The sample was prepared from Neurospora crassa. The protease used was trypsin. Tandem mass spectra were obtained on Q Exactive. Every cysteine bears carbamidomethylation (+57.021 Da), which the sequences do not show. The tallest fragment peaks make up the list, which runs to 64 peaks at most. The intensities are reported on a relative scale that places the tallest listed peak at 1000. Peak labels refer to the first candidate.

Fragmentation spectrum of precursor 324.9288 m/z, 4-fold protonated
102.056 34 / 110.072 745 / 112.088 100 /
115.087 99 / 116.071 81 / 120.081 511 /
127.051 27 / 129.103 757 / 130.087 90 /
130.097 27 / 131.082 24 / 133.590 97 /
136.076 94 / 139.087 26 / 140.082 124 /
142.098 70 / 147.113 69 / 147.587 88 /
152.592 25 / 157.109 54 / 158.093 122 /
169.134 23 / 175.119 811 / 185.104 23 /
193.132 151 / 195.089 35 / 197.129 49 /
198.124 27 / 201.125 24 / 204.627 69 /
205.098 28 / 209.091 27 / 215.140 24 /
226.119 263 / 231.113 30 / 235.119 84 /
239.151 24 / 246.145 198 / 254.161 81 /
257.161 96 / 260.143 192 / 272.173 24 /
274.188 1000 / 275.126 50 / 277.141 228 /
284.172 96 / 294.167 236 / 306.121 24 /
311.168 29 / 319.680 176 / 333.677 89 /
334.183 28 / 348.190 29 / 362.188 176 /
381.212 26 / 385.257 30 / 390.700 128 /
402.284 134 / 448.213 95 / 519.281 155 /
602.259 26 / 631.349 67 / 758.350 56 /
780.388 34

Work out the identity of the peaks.
175.119 y1, 274.188 y2, 402.284 y3, 631.349 y6, 294.167 b2, 147.587 b2++, 519.281 b4, 260.143 b4++, 333.677 b5++, 362.188 b6++, 780.388 b7, 390.700 b7++, 448.213 b8++, 157.109 y1-H2O, 158.093 y1-NH3, 257.161 y2-NH3, 385.257 y3-NH3, 193.132 y3-NH3++, 277.141 b2-NH3, 198.124 internal PQ-CO, 205.098 internal FG, 226.119 internal PQ, 254.161 internal RP, 602.259 internal PQFGGD, 110.072 imm H, 112.088 imm R-NH3, 120.081 imm F

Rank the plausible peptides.
HRPQFGGDKVR
Assignment confidence: 99%
Runners-up: none found

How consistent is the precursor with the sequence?
The m/z calculates to 324.9285, so the error is +1.1 ppm.